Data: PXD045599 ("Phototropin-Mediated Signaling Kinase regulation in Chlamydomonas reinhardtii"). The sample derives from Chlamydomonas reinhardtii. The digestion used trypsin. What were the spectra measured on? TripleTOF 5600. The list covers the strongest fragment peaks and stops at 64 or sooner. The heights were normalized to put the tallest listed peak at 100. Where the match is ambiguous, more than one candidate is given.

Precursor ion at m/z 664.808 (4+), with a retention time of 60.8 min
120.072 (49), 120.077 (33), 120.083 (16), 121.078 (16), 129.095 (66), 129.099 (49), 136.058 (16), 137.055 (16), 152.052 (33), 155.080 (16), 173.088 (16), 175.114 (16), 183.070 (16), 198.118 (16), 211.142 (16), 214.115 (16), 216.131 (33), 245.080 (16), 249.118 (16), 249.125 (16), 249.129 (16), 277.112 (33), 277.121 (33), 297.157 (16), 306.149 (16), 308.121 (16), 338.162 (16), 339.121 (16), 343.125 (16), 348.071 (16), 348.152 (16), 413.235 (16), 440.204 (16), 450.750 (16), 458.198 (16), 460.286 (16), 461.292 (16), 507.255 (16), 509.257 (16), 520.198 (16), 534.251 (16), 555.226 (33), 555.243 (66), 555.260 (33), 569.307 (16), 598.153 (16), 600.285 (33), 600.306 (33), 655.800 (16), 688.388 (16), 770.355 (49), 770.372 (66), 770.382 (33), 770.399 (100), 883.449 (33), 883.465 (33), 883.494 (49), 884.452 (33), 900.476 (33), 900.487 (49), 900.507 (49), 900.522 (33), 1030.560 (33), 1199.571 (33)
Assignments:
- 460.286: y4
- 688.388: y6 +EV
- 900.476: y8 +PD
- 450.750: y8 2+
- 216.131: b2 +SK
- 770.372: b7
- 883.449: b8 +I
- 1199.571: y11-H3PO4
- 600.285: y11-H3PO4 2+
- 507.255: b9-NH3 2+
- 120.083: immonium F
- 884.452: b8 isotope
Likeliest peptide: SKPLDNDIFEAEDS[Phospho]DPDEVKNAK (90%)
Chemical formula: C109H171N28O47P | Bonds covered: 6 of 22